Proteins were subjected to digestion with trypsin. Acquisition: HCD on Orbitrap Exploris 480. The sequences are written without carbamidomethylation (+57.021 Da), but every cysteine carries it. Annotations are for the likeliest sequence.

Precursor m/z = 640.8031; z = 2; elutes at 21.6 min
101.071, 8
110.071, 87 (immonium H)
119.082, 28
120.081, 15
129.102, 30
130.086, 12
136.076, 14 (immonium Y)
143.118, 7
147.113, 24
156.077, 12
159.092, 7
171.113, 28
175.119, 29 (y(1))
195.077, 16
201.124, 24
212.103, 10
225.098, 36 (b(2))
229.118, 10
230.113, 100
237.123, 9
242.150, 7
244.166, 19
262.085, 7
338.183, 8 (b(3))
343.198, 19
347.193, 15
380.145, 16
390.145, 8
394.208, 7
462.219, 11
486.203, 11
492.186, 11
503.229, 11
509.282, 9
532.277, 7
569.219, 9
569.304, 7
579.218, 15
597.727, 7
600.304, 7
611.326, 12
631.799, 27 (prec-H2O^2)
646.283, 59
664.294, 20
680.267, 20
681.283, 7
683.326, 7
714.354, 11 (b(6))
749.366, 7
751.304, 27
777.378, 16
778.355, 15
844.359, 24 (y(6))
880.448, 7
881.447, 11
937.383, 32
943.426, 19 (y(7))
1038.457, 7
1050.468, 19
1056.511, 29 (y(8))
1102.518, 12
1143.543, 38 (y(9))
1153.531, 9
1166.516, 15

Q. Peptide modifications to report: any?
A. Modifications to report: none.

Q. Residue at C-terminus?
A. R (arginine).

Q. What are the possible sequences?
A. HSLVYNYNDR
Certainty: 0.99
Alternatives: none close

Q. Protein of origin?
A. Large ribosomal subunit protein bL20 (rplT, A0A126YFK8, Streptomyces albidoflavus), residues 41 to 50.

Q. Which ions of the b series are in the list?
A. b2, b3 and b6.